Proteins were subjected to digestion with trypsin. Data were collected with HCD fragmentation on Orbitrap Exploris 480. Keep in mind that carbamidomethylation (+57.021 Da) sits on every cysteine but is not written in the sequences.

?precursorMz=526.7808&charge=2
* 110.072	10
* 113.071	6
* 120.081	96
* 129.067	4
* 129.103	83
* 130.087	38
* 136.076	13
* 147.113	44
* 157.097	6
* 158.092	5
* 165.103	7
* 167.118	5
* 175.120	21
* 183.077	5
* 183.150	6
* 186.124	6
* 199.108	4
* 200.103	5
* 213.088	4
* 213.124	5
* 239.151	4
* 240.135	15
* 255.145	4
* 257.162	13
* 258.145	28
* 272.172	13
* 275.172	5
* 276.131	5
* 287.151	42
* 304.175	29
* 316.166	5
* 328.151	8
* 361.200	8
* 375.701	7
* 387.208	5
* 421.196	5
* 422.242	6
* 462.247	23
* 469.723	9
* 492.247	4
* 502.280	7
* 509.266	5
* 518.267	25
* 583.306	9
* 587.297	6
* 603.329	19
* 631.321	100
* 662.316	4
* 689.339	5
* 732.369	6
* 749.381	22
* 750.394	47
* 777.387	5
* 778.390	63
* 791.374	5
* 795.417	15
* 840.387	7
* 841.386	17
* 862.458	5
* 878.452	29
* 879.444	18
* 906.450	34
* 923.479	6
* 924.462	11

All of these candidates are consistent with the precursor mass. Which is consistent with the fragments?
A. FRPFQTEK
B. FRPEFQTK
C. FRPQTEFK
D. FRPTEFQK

FRPTEFQK, listed as D.

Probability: 0.95
Peak assignments:
y1: 147.113
y2: 275.172
y3: 422.242
y6: 749.381
b2: 304.175
b4: 502.280
b5: 631.321
b5(2+): 316.166
b6: 778.390
b7: 906.450
y1-H2O: 129.103
y1-NH3: 130.087
y2-H2O: 257.162
y2-NH3: 258.145
b2-NH3: 287.151
a5: 603.329
a6: 750.394
a7: 878.452
prec-NH3(2+): 518.267
PT internal: 199.108
PTE internal: 328.151
imm F: 120.081